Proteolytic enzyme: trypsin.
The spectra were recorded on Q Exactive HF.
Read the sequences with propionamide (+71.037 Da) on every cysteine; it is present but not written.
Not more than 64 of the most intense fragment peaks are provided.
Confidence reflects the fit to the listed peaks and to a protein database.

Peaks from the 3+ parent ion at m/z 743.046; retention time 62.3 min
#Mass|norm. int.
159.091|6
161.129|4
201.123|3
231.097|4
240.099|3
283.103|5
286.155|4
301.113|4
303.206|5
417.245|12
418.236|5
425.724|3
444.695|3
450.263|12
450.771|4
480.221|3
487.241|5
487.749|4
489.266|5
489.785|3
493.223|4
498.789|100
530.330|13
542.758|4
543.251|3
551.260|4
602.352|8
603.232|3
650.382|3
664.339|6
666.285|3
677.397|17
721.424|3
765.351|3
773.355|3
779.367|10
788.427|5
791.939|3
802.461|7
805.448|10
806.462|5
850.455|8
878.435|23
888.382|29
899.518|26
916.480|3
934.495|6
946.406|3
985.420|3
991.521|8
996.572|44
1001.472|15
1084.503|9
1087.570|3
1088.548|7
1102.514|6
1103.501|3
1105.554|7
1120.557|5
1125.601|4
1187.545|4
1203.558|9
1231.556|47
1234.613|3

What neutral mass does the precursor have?
Computed: 2226.116 Da. Method: (m/z − 1.00728) × 3.

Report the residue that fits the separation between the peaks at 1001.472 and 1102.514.
The observed gap, 101.042, agrees with the residue mass of threonine (T), 101.048.

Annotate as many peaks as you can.
498.789  y10++
1231.556  b10
996.572  y10
888.382  b7
899.518  y9
1001.472  b8
450.263  y9++
1203.558  a10
1084.503  b9-H2O
602.352  y6
802.461  y8
1102.514  b9
159.091  imm. W
489.266  y5
542.758  b9-H2O++
286.155  b2
231.097  int(TE)
444.695  b7++
543.251  b9-NH3++
489.785  y10-H2O++
773.355  b6
201.123  int(SI)

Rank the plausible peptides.
VWSRDEDITEPPSILAAAEK (very strong, 99%)

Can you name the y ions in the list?
y5, y6, y8, y9 and y10.

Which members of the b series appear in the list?
b2, b6, b7, b8, b9 and b10.